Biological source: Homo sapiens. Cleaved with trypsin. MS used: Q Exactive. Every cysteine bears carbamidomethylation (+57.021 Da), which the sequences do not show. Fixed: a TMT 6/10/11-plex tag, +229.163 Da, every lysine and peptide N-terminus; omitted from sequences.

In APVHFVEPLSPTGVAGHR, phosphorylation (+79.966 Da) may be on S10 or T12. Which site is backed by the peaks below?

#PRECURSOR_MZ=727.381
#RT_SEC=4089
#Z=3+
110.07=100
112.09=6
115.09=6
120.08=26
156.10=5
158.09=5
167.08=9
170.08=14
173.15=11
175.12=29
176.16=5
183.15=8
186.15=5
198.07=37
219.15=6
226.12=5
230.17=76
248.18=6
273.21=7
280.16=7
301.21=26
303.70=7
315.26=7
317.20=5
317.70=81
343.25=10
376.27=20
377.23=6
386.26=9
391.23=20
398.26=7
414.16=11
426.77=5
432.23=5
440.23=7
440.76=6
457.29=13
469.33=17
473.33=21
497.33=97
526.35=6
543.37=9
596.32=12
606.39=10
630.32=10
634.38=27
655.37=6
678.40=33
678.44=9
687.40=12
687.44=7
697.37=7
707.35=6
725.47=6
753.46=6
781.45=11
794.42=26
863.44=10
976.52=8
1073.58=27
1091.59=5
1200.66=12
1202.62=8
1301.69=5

So it is S10: APVHFVEPLS[Phospho]PTGVAGHR. On the basis of y(7) at 697.37 and y(8) at 794.42, the site that fits is S10, not T12.

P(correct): 0.99
Ion assignments: 110.07 [H immonium] | 112.09 [R-NH3 immonium] | 120.08 [F immonium] | 158.09 [y(1)-NH3] | 175.12 [y(1)] | 230.17 [intact tag] | 273.21 [a(1)] | 301.21 [b(1)] | 317.70 [b(4)++] | 391.23 [b(5)++] | 398.26 [b(2)] | 432.23 [y(9)-H3PO4++] | 440.23 [y(4)] | 440.76 [b(6)++] | 469.33 [a(3)] | 497.33 [b(3)] | 596.32 [y(6)] | 606.39 [a(4)] | 634.38 [b(4)] | 697.37 [y(7)] | 753.46 [a(5)] | 781.45 [b(5)] | 794.42 [y(8)] | 863.44 [y(9)-H3PO4] | 976.52 [y(10)-H3PO4] | 1073.58 [y(11)-H3PO4] | 1202.62 [y(12)-H3PO4] | 1301.69 [y(13)-H3PO4]